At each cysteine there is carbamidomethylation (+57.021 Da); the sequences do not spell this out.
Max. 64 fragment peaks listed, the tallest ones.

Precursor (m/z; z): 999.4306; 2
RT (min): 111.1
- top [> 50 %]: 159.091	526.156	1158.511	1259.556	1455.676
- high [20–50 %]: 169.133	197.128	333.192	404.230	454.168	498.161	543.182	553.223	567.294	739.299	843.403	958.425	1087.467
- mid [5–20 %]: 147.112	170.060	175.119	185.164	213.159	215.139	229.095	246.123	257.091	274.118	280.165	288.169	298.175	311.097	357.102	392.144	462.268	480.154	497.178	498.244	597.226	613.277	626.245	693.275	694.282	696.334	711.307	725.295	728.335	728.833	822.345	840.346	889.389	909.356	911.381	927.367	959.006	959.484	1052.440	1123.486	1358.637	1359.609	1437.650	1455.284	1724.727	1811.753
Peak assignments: 147.112 -> y1; 159.091 -> imm(W); 169.133 -> internal PV-CO; 197.128 -> internal PV; 246.123 -> a2; 274.118 -> b2; 280.165 -> internal PVT-H2O; 298.175 -> internal PVT; 333.192 -> y2; 357.102 -> internal SN[Ammonia-loss]GD; 392.144 -> internal EDF; 404.230 -> y3; 526.156 -> b5-NH3; 543.182 -> b5; 567.294 -> y4; 613.277 -> internal PVTAED; 696.334 -> y5; 711.307 -> a7; 728.335 -> y12^2+; 728.833 -> y12^2+ iso1; 739.299 -> b7; 822.345 -> b8-H2O; 840.346 -> b8; 843.403 -> y6; 911.381 -> b9; 958.425 -> y7; 1087.467 -> y8; 1158.511 -> y9; 1259.556 -> y10; 1358.637 -> y11; 1437.650 -> y12-H2O; 1455.676 -> y12; 1724.727 -> y15; 1811.753 -> y16
Putative peptide: WSN[Ammonia-loss]GDPVTAEDFEYAWK (0.70); else anything else (0.30)

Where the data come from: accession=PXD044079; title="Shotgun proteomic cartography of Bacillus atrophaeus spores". Material from Bacillus atrophaeus ATCC 9372 was analysed. Recorded for this sample: strain: ATCC 9372; material: spores; extract: SDS-PAGE single band, trypsin digest. Proteins were subjected to digestion with trypsin. The data come from Q Exactive HF.